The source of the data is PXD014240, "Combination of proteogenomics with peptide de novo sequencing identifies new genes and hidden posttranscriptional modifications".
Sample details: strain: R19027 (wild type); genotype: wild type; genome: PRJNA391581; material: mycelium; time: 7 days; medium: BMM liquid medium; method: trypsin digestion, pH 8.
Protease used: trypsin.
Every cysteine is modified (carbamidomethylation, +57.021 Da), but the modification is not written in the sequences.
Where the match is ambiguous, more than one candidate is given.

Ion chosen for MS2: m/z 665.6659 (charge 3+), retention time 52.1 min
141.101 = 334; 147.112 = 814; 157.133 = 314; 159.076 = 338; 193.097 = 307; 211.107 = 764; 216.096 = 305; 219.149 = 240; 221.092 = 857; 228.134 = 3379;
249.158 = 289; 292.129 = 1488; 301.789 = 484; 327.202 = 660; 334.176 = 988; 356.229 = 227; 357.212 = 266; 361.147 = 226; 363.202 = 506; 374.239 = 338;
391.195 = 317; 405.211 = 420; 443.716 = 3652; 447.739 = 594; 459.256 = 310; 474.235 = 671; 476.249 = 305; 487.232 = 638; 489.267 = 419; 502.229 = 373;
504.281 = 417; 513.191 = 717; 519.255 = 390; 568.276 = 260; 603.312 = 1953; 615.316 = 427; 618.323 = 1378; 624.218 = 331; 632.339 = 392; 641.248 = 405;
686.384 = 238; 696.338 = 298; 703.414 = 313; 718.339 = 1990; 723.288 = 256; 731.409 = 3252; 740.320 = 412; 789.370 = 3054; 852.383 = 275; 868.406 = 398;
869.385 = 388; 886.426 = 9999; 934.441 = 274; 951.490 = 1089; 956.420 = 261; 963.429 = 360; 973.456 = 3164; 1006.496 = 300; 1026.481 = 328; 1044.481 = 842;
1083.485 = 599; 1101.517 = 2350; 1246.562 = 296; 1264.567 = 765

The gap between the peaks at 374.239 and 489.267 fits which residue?
Observed difference: 115.028. Matching residue: aspartate (D). Residue mass: 115.027.

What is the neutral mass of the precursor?
The m/z less the proton mass (1.00728), all multiplied by 3, is 1993.976 Da.

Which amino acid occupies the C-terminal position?
K = lysine.

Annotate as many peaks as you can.
y8 = 886.426; y8 2+ = 443.716; b2 = 228.134; b7 = 731.409; y9 = 973.456; y7 = 789.370; y11 = 1101.517; y6 = 718.339; y5 = 603.312; internal-AGY = 292.129; b6 = 618.323; b9 = 951.490; internal-GYL = 334.176; internal-GY = 221.092; y10 = 1044.481; y1 = 147.112; y12 = 1264.567; b2-NH3 = 211.107; internal-PADND = 513.191; b3 = 327.202; y9 2+ = 487.232; internal-AGYL = 405.211; y4 = 489.267; internal-PADNDQ = 641.248; y8-H2O = 868.406; internal-AS = 159.076; y3 = 374.239; y10-H2O = 1026.481; internal-VAGY = 391.195; a7 = 703.414; internal-GY-CO = 193.097; internal-GAS = 216.096; y12-H2O = 1246.562; y3-NH3 = 357.212; y9-NH3 = 956.420; y3-H2O = 356.229

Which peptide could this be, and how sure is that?
VQVAGYLYGASPADNDQVK (99%)

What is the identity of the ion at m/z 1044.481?
m/z 1044.481 is due to y10, that is, the last 10 residues (ASPADNDQVK), charge 1+.